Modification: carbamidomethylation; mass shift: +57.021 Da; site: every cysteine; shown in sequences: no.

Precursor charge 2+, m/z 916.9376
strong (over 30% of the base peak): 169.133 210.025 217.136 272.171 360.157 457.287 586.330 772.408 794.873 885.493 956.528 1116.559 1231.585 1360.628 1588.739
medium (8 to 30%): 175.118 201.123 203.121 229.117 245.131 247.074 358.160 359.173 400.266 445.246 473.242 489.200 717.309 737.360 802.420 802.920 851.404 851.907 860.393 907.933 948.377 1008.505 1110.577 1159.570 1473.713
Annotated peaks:
- 175.118: y1
- 201.123: internal DL-CO
- 217.136: a2
- 229.117: internal DL
- 245.131: b2
- 247.074: internal MD
- 272.171: y2
- 358.160: internal DLE
- 360.157: b3
- 400.266: y3
- 445.246: a4
- 457.287: y4
- 473.242: b4
- 489.200: internal MDLE
- 586.330: y5
- 717.309: b6
- 737.360: y12^2
- 772.408: y6
- 794.873: y13^2
- 860.393: y14^2
- 885.493: y7
- 907.933: precursor-H2O^2
- 948.377: b8
- 956.528: y8
- 1116.559: y9
- 1231.585: y10
- 1360.628: y11
- 1473.713: y12
- 1588.739: y13
Putative peptide: LMDLEDCALWEGKPR, probability 0.99
Mods: only the fixed ones; Error: +0.5 ppm; Explained intensity: 82%; Bonds covered: 14 of 14; From protein: MAX gene-associated protein (Mga, A2AWL7); Position in protein: 992-1006; Neutral mass: 1831.861 Da

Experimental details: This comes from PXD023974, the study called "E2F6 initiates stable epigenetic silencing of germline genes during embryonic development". Sample species: Mus musculus. Acquisition was done on Q Exactive Plus.